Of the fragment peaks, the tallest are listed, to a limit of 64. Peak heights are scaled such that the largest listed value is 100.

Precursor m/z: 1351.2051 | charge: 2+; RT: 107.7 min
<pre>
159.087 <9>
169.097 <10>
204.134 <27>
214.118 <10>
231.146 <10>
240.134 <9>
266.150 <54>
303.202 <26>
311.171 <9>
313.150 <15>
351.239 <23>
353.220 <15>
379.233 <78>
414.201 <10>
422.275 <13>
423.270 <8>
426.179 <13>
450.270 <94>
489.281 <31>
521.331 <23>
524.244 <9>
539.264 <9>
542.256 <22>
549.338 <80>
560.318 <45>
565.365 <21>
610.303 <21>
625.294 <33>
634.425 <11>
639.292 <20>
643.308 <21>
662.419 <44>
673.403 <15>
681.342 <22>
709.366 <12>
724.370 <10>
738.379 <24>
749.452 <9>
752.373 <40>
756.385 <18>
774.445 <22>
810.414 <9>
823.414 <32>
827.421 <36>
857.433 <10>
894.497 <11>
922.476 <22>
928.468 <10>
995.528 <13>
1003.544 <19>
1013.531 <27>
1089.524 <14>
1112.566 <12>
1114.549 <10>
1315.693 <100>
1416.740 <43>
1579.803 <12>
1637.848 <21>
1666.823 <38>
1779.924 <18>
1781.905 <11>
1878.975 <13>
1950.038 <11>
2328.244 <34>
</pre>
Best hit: AAAC[Carbamidomethyl]PPALAVLSYTPSGATQTIAWVGK
Match confidence: 0.99
Modifications: carbamidomethylation on C4 | Mass error: +0.4 ppm | Backbone bonds with an ion: 17 of 26 | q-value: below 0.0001 | Source protein: Cytosol aminopeptidase domain-containing protein (g.16068, A0A1B6FD08) | Position in protein: 234-260 | Measured neutral mass: 2700.396 Da
Interpreted peaks:
ion	m/z
y2	204.13
b3	214.12
int. PPA	266.15
y3	303.20
int. PSGA	313.15
int. PALA	353.22
int. PPAL	379.23
int. AC[Carbamidomethyl]PP	426.18
int. PPALA	450.27
y4	489.28
int. PSGATQ	542.26
int. PPALAV	549.34
y5	560.32
int. PALAVL	565.37
b7	639.29
y6	673.40
b8	752.37
y7	774.45
b9	823.41
b10	922.48
y9	1003.54
y13	1315.69
y14	1416.74
y15	1579.80
y16	1666.82
y17	1779.92
b19-H2O	1781.91
y18	1878.98
y19	1950.04
y23	2328.24

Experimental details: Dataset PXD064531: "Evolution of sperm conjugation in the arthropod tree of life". Cleaved with trypsin. The instrument in this experiment was Orbitrap Fusion Lumos.